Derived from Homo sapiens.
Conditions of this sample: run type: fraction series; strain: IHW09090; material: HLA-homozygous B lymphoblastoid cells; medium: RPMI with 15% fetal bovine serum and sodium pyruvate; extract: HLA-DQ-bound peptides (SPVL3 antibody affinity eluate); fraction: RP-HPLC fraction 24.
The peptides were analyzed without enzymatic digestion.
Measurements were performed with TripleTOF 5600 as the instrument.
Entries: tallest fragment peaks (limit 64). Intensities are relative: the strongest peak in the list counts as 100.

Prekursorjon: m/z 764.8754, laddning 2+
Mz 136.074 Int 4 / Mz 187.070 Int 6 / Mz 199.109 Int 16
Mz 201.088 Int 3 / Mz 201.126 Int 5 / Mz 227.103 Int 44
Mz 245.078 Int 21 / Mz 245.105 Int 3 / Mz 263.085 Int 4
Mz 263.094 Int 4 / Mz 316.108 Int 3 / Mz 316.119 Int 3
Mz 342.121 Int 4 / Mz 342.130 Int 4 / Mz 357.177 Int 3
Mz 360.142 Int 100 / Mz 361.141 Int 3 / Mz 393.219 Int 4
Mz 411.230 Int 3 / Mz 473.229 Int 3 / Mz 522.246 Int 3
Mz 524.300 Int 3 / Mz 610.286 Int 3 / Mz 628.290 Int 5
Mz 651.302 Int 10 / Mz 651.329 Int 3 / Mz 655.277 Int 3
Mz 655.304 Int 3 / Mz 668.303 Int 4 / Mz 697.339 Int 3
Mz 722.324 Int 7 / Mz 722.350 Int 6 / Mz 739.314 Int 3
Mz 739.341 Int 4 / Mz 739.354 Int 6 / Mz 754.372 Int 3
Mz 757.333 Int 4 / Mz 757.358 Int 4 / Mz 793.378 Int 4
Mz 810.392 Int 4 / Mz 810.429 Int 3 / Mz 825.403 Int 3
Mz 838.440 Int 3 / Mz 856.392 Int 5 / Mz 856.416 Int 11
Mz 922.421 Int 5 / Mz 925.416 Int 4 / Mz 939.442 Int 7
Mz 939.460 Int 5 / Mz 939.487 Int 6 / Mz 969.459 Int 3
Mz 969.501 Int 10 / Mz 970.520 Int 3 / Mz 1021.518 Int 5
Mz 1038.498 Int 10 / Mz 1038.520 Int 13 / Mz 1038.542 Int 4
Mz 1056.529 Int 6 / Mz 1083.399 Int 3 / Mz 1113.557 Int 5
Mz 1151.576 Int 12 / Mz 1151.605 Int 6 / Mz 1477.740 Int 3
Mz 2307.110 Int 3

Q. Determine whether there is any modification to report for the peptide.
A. Nope.

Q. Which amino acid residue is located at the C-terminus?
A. Aspartate, i.e. D.

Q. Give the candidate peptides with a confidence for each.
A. GLGEEAAEVLSIPED
Posterior probability: 99%

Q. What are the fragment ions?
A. {"int PE-CO": 199.109, "int EA": 201.088, "int LS": 201.126, "int PE": 227.103, "y2-H2O": 245.078, "y2": 263.085, "y3-H2O": 342.130, "b4": 357.177, "y3": 360.142, "y4": 473.229, "b7-H2O": 610.286, "b7": 628.290, "b8-H2O": 739.314, "b8": 757.333, "b9": 856.416, "b10": 969.501, "b11-H2O": 1038.520, "b11": 1056.529, "b12-H2O": 1151.605}